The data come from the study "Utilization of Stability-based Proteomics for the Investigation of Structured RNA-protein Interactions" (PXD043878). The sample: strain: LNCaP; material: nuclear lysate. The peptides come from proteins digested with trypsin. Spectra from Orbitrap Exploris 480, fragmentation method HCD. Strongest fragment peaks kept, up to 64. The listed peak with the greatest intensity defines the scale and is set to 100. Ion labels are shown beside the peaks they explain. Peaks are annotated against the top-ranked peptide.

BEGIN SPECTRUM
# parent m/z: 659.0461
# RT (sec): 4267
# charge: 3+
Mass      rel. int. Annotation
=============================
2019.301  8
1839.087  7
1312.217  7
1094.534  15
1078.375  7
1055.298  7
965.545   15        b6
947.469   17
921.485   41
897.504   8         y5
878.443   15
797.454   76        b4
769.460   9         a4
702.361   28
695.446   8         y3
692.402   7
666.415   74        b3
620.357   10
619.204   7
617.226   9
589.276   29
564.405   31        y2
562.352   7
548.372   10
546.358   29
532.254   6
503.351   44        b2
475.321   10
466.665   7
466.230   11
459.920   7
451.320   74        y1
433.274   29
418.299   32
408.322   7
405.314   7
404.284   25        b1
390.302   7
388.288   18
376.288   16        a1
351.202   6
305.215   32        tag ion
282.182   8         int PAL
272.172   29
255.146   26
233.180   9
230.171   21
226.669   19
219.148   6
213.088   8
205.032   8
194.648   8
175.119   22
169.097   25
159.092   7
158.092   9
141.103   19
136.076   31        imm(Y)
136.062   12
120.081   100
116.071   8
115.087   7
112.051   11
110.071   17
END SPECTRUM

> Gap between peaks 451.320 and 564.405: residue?
It works out to 113.085, which fits leucine or isoleucine (L/I) (residue mass 113.084).

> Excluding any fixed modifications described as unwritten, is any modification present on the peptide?
Yes, the peptide has a TMTpro tag on the N-terminus and a TMTpro tag on K12.

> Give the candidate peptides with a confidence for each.
[+304.2071]-VVYMPALSDMLK[+304.2071] (prob. 0.99)

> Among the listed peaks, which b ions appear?
b1, b2, b3, b4 and b6.

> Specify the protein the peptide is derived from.
F-box/LRR-repeat protein 18 (FBXL18, Q96ME1), residues 574 to 585.

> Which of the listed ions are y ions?
y1, y2, y3 and y5.

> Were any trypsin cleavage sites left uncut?
None.